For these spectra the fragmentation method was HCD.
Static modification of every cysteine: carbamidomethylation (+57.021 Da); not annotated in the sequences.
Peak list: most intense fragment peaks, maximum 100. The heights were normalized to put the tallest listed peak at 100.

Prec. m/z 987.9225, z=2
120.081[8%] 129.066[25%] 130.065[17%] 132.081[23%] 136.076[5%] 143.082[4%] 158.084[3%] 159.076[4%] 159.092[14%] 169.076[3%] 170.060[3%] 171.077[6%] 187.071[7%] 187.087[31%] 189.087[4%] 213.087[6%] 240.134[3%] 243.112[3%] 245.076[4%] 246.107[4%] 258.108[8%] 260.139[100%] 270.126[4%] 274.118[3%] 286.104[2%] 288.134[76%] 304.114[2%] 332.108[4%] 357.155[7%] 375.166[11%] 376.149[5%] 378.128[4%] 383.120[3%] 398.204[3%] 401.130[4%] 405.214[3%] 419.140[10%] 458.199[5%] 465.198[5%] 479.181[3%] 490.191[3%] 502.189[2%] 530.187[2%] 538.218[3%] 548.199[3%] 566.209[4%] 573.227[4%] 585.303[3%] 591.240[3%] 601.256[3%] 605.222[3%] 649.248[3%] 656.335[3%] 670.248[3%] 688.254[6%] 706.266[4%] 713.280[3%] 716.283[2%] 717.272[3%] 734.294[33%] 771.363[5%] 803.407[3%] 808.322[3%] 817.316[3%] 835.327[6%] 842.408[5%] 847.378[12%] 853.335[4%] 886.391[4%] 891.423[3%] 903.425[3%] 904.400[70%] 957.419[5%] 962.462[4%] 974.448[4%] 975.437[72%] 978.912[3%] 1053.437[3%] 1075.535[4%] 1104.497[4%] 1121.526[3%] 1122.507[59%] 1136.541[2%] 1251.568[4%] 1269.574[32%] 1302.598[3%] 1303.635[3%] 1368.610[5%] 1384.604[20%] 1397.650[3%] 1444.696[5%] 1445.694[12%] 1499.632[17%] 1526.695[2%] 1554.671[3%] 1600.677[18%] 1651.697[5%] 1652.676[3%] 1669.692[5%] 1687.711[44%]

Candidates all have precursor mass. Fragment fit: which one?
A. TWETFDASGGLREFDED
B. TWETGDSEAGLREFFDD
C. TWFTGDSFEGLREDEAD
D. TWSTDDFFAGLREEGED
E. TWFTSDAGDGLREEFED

TWSTDDFFAGLREEGED, candidate D.

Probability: 99%
Annotation: y6 734.294 | y7 847.378 | y8 904.400 | y9 975.437 | y10 1122.507 | y11 1269.574 | y12 1384.604 | y13 1499.632 | y14 1600.677 | y15 1687.711 | b2 288.134 | b3 375.166 | b5 591.240 | b6 706.266 | b7 853.335 | b12 1397.650 | b13 1526.695 | y2-H2O 245.076 | y6-H2O 716.283 | y6-NH3 717.272 | y8-H2O 886.391 | y9-H2O 957.419 | y10-H2O 1104.497 | y11-H2O 1251.568 | y15-H2O 1669.692 | b2-H2O 270.126 | b3-H2O 357.155 | b4-H2O 458.199 | b5-H2O 573.227 | b6-H2O 688.254 | b7-H2O 835.327 | b9-H2O 1053.437 | a2 260.139 | prec-H2O++ 978.912 | int AG 129.066 | int EG-CO 159.076 | int ST-H2O 171.077 | int EG 187.071 | int ST 189.087 | int WS 274.118 | int STD-H2O 286.104 | int STD 304.114 | int TDD 332.108 | int DDF 378.128 | int STDD 419.140 | int TDDF 479.181 | int WSTD 490.191 | F immonium 120.081 | W immonium 159.092